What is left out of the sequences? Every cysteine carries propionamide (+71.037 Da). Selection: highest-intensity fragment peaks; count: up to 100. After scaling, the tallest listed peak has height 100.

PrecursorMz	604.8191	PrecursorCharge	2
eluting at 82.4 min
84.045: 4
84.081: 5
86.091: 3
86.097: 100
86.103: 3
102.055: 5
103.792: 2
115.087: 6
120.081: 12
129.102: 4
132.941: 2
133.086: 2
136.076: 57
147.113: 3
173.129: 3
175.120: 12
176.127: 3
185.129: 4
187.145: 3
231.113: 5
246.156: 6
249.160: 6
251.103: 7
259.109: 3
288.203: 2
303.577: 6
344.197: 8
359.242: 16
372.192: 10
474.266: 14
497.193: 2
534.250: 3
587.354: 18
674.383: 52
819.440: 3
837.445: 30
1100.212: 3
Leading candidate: (pyro)-QFIYSLDLAR
Est. probability: 0.99
Also possible: nothing close
Modified residues: cyclisation to pyroglutamate on the N-terminus | Calculated monoisotopic mass: 1207.6237 Da | Matched intensity: 84% | Bonds covered: 8 of 9 | Protein match: GDP-L-fucose synthase (GFUS, A0A3Q1M2A1) | Neutral mass: 1207.624 Da
Annotated peaks:
84.045: a1+
86.097: imm. L/I
120.081: imm. F
136.076: imm. Y
175.120: y1+
185.129: internal-LA
231.113: a2+
246.156: y2+
251.103: internal-YS
259.109: b2+
344.197: a3+
359.242: y3+
372.192: b3+
474.266: y4+
587.354: y5+
674.383: y6+
819.440: y7-H2O+
837.445: y7+

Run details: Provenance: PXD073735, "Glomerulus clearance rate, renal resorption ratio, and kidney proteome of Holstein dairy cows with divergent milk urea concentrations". Species sampled: Bos taurus. Conditions of this sample: strain: German Holstein; material: kidney cortex and medulla; medium: total mixed ration, 15% crude protein. The protease used was trypsin. Data were collected on Q Exactive HF.